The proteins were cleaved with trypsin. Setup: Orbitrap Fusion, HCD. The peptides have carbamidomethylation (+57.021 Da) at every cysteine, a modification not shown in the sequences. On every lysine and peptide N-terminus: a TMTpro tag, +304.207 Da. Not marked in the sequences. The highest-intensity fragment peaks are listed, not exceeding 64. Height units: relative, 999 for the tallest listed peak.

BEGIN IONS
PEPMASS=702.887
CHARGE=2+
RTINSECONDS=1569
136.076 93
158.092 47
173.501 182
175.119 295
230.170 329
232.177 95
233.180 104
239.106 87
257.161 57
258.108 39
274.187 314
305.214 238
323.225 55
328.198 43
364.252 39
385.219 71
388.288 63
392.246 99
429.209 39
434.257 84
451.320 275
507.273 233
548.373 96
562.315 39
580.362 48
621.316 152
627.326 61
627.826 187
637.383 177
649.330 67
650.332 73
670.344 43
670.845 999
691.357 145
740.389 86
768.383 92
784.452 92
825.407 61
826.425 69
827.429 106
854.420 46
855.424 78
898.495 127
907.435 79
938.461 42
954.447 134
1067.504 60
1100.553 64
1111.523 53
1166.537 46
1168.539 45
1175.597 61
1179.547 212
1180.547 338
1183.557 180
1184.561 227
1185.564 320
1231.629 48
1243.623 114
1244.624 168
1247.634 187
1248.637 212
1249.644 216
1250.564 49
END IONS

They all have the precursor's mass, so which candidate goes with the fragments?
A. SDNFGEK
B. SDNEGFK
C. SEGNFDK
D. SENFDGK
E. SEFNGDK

(A)
Matched b and y ions stand at 11 for A, 7 for B, 4 for C, 4 for D and 4 for E.

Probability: 0.99
Explained peaks:
- y1+, 451.32
- tag ion, 305.21
- b2+, 507.27
- y3+, 637.38
- b3+, 621.32
- b6+, 954.45
- y5+, 898.50
- b1+, 392.25
- y4+, 784.45
- b4+, 768.38
- a4+, 740.39
- b5+, 825.41
- y2+, 580.36
- a1+, 364.25